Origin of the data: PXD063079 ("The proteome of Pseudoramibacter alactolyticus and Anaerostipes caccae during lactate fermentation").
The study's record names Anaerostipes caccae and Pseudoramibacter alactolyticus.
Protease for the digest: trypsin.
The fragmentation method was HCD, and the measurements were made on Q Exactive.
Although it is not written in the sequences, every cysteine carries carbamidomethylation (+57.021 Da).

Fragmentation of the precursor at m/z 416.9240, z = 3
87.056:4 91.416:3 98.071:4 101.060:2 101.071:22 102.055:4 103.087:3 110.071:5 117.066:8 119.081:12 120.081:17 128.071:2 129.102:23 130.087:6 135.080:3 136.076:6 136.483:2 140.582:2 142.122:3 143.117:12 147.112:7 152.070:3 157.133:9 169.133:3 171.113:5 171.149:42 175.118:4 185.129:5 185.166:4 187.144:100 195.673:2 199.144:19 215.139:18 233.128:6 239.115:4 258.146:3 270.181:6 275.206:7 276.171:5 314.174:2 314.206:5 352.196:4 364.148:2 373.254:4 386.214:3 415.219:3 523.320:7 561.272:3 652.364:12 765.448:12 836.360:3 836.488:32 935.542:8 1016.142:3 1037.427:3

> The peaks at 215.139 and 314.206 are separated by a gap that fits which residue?
The gap equals 99.067 and corresponds to valine (V), which has a residue mass of 99.068.

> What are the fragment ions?
147.112 y1, 275.206 y2, 523.320 y4, 652.364 y5, 765.448 y6, 836.488 y7, 215.139 b2, 314.206 b3, 129.102 y1-H2O, 130.087 y1-NH3, 187.144 a2, 143.117 VA-CO internal, 157.133 AI-CO internal, 171.113 VA internal, 171.149 VV-CO internal, 185.129 AI internal, 199.144 VV internal, 270.181 VVA internal, 276.171 FK internal, 415.219 AIET internal, 102.055 imm(E), 120.081 imm(F)

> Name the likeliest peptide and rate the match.
TIVVAIETFKK, probability 99%

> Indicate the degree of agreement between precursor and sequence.
Since the calculated m/z is 416.9236, the error works out to +1.0 ppm.

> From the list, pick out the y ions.
y1, y2, y4, y5, y6 and y7.

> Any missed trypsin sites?
The missed-cleavage count is 1, with no cut after K10.

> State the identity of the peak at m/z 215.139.
Peak at m/z 215.139, assigned b2: the first 2 residues (TI), charge 1+.